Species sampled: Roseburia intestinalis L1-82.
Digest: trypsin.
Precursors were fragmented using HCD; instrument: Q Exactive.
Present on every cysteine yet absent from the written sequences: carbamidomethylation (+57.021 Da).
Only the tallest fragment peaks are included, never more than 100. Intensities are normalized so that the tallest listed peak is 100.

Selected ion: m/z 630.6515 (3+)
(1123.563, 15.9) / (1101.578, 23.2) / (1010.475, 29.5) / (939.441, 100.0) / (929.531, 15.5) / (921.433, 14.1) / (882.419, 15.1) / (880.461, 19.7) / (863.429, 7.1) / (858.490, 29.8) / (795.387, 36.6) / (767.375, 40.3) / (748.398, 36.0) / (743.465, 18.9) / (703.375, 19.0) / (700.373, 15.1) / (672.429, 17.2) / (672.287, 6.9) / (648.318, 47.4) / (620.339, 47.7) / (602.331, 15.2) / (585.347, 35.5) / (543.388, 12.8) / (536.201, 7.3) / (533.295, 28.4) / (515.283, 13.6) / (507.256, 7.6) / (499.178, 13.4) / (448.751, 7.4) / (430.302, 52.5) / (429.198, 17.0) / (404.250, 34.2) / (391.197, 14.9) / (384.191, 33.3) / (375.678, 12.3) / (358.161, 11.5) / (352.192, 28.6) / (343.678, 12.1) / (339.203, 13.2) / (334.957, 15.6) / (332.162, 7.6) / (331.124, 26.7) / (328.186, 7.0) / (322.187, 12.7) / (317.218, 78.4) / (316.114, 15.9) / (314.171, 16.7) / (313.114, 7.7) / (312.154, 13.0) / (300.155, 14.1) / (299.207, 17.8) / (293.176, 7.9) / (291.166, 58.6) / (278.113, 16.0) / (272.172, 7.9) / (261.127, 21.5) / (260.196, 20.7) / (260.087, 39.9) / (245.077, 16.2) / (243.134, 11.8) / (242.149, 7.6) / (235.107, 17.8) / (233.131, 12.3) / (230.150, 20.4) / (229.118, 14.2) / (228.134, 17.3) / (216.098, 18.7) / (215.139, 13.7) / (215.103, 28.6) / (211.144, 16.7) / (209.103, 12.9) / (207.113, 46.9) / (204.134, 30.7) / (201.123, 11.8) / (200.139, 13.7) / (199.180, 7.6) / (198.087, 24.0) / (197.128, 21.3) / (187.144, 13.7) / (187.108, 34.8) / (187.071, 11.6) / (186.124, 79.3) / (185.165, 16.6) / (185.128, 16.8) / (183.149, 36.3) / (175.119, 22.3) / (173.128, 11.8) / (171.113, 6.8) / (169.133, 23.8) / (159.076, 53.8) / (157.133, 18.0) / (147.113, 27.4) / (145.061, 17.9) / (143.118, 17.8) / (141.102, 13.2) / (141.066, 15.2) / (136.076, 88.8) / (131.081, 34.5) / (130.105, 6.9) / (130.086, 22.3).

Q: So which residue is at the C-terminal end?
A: The residue is lysine (K).

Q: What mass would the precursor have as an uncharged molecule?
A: From (m/z − 1.00728) × 3 we get 1888.933 Da.

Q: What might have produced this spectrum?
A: TKYNIM(ox)LAGSFDELSGK
Confidence in the match: firm, 99%
Other contenders: -

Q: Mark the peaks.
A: 130.086 y1-NH3, 136.076 imm Y, 147.113 y1, 186.124 y2-H2O, 187.108 y2-NH3, 198.087 AGS-H2O internal, 204.134 y2, 216.098 AGS internal, 230.150 b2, 242.149 LAG internal, 291.166 y3, 332.162 M(ox)LA internal, 358.161 DEL internal, 375.678 b6-NH3++, 384.191 b6++, 391.197 YNI internal, 404.250 y4, 507.256 b4, 515.283 y5-H2O, 533.295 y5, 602.331 b5-H2O, 620.339 b5, 648.318 y6, 703.375 b6-CH4SO, 767.375 b6, 795.387 y7, 863.429 b7-NH3, 880.461 b7, 882.419 y8, 921.433 y9-H2O, 939.441 y9, 1010.475 y10, 1123.563 y11